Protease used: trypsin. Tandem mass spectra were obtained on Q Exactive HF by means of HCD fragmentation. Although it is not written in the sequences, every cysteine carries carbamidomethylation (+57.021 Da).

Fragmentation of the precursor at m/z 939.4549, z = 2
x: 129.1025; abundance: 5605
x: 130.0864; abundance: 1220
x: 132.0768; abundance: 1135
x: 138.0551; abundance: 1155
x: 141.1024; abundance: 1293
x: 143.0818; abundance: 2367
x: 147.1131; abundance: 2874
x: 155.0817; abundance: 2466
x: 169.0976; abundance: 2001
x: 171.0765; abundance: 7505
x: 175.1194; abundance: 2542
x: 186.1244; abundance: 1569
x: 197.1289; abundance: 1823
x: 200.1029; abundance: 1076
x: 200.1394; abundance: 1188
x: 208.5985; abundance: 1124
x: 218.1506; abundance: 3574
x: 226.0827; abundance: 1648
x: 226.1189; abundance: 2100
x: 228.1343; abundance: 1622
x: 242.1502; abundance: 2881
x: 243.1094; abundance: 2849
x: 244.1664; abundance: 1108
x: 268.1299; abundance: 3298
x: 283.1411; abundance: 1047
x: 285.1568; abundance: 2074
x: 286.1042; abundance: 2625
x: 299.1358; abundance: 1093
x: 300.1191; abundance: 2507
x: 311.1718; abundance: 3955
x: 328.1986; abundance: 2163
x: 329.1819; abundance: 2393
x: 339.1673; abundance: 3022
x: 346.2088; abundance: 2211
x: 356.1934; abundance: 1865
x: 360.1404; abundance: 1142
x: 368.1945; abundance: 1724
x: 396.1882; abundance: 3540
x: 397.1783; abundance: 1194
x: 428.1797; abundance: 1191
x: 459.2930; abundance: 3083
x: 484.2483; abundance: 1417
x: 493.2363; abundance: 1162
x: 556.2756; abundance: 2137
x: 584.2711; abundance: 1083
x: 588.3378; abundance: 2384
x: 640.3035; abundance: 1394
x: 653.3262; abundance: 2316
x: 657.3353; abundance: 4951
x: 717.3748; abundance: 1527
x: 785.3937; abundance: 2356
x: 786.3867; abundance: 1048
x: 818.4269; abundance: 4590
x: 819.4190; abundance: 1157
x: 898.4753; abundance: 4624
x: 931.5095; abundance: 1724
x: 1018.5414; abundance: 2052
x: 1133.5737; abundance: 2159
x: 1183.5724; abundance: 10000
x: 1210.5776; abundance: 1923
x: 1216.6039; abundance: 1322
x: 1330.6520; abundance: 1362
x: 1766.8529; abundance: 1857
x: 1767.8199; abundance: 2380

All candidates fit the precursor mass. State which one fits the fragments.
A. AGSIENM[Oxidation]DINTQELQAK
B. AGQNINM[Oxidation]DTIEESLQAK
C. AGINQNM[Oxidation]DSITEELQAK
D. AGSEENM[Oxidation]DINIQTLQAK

Candidate C: AGINQNM[Oxidation]DSITEELQAK. b and y ions with a match: 6 for A, 7 for B, 13 for C and 4 for D.

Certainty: 0.99
Fragment annotation: 129.1025 -> y1-H2O, 130.0864 -> y1-NH3, 147.1131 -> y1, 200.1394 -> y2-H2O, 218.1506 -> y2, 242.1502 -> b3, 285.1568 -> GIN internal, 328.1986 -> y3-H2O, 329.1819 -> y3-NH3, 339.1673 -> b4-NH3, 346.2088 -> y3, 356.1934 -> b4, 360.1404 -> TEE internal, 459.2930 -> y4, 484.2483 -> b5, 588.3378 -> y5, 717.3748 -> y6, 818.4269 -> y7, 931.5095 -> y8, 1018.5414 -> y9, 1133.5737 -> y10, 1216.6039 -> y11-CH4SO, 1330.6520 -> y12-CH4SO